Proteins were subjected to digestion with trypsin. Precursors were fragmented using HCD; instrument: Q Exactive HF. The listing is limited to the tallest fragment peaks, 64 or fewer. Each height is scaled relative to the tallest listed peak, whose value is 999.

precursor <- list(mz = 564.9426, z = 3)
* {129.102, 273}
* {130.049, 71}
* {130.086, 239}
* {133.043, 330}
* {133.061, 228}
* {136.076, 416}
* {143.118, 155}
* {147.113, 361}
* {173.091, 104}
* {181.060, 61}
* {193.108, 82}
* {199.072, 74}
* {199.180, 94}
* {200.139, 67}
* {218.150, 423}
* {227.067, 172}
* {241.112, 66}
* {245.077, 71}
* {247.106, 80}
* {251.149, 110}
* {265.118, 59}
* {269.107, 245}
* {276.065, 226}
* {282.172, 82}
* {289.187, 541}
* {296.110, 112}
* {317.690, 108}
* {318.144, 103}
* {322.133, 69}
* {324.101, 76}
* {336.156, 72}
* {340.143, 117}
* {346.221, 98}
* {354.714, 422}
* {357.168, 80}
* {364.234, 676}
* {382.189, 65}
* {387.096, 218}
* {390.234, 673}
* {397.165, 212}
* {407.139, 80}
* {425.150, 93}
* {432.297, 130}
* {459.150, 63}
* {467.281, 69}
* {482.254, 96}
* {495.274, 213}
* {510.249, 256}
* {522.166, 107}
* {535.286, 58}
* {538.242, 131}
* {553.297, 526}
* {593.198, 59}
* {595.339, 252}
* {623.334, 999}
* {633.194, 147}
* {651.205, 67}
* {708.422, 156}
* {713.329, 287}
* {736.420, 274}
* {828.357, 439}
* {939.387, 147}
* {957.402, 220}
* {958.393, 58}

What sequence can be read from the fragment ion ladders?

A neutral mass of 1691.806 Da follows from the precursor at m/z 564.9426 with charge 3+.

Stepping through the y ions from the C-terminus, beginning from water plus a proton (19.018):
y1 147.113: +128.095 = K
y2 218.150: +71.037 = A
y3 289.187: +71.037 = A
y4 390.234: +101.047 = T
y5 553.297: +163.063 = Y
y6 713.329: +160.032 = C(+57.02)
y7 828.357: +115.028 = D
y8 957.402: +129.045 = E
Gap from the last y ion to MH+: 735.41 = an unassigned stretch

For the b series, read from the N-terminus and start from a proton (1.007):
b 364.234: +363.227 = an unassigned stretch
b 495.274: +131.040 = M
b 623.334: +128.060 = possibly Q, or A + G
b 736.420: +113.086 = L/I

From these steps alone: {363.227}M{128.060}LEDC[+57.0215]YTAAK. Mass does not tell L from I, so L stands for either.

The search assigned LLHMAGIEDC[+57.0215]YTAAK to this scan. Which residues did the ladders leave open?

- LLH: calculated 363.227, observed 363.227
- AG: calculated 128.059, observed 128.060
The whole peptide comes to 1691.801 Da, against 1691.806 measured.

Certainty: 99%
Peak labels:
129.102: y1-18
130.086: y1-17
133.043: Imm-C(cam)
136.076: Imm-Y
147.113: y1
173.091: int TA
199.180: a2
200.139: y2-18
218.150: y2
227.067: int ED-18
241.112: int HM-28
245.077: int ED
247.106: int YT-18
251.149: int LH
265.118: int YT
269.107: int HM
276.065: int DC[+57.0215]
289.187: y3
318.144: int YTA-18
324.101: int C[+57.0215]Y
336.156: int YTA
340.143: int HMA
346.221: b3-18
357.168: y6^2
364.234: b3
382.189: int LHM
390.234: y4
397.165: int HMAG
407.139: int C[+57.0215]YT-18
425.150: int C[+57.0215]YT
467.281: a4
495.274: b4
535.286: y5-18
553.297: y5
595.339: a6
623.334: b6
708.422: a7
713.329: y6
736.420: b7
828.357: y7
939.387: y8-18
957.402: y8